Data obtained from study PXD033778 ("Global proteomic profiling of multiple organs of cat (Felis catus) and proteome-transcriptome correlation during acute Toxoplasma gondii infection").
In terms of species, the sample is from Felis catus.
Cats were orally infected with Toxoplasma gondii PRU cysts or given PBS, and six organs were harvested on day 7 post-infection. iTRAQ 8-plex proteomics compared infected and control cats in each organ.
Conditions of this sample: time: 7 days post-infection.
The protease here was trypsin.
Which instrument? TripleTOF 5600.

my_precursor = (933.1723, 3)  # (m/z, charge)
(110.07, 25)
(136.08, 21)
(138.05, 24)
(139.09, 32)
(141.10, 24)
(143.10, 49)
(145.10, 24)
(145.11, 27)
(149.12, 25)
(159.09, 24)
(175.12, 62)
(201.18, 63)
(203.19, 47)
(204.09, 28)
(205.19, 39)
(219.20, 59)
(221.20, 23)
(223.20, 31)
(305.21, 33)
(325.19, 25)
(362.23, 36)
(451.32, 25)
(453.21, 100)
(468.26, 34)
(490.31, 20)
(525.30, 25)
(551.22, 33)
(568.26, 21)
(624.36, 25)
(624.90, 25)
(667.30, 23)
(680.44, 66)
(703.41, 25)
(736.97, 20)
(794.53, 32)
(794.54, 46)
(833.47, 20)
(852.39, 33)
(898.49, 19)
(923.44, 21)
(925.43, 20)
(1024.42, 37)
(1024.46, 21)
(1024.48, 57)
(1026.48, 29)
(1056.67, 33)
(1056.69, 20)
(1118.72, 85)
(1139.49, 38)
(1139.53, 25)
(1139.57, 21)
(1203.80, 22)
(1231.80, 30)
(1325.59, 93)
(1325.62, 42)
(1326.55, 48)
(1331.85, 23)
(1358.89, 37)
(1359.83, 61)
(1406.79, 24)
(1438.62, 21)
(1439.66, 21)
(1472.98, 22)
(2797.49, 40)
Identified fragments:
y1 175.12
y3 453.21
y5 667.30
y7 852.39
y9 1024.46
y10 1139.49
y11 1325.59
b1 362.23
b2 794.54
b5 1118.72
b6 1231.80
b7^2 680.44
b8^2 736.97
y4-17 551.22
a6 1203.80
internal-PLN 325.19
Y immonium 136.08
W immonium 159.09
Assignment: [iTRAQ8plex]-GK[iTRAQ8plex]PLNLQIWDTAGQVDYDR (very high)
Theoretical neutral mass: 2796.5020 Da
Precursor mass error: -2.5 ppm
Bonds covered: 12 of 18
Protein: Ras homolog family member D (RHOD, A0ABI7Z9Q8)
Protein positions: 62-80
Organism: Felis catus